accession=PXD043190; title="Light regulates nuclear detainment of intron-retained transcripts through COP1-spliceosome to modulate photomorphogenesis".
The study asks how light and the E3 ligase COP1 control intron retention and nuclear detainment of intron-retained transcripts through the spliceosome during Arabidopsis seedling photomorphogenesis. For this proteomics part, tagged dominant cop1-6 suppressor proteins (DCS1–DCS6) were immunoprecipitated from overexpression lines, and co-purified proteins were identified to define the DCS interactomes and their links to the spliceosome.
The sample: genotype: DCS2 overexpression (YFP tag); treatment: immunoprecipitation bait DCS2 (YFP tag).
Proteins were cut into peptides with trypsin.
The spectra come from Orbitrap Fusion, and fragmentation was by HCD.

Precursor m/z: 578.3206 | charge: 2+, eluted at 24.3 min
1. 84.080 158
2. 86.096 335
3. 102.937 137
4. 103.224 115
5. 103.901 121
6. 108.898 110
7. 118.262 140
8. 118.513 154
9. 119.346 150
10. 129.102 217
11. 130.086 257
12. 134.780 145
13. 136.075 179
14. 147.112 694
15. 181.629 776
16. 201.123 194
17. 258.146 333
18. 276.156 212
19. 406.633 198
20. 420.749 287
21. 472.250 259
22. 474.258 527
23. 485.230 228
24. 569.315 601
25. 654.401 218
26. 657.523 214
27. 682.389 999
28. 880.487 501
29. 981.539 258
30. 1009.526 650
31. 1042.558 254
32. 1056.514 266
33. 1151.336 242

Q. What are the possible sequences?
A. ISDRPLPTEK (almost certain, 99%)

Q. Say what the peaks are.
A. 84.080 [imm K-NH3]; 86.096 [imm L/I]; 129.102 [y1-H2O]; 130.086 [y1-NH3]; 147.112 [y1]; 201.123 [b2]; 258.146 [y2-H2O]; 276.156 [y2]; 420.749 [y7^2+]; 472.250 [b4]; 474.258 [y4]; 682.389 [b6]; 880.487 [b8]; 981.539 [a9]; 1009.526 [b9]; 1042.558 [y9]

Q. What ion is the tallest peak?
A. Ion: b6. m/z: 682.389. Corresponds to the first 6 residues (ISDRPL), charge 1+.

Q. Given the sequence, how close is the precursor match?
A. Since the calculated m/z is 578.3220, the error works out to -2.5 ppm.

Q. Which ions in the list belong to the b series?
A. b2, b4, b6, b8 and b9.

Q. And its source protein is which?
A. DNA polymerase I B, chloroplastic/mitochondrial (POLIB, Q84ND9), residues 604 to 613; number of other genes with the same peptide: 4.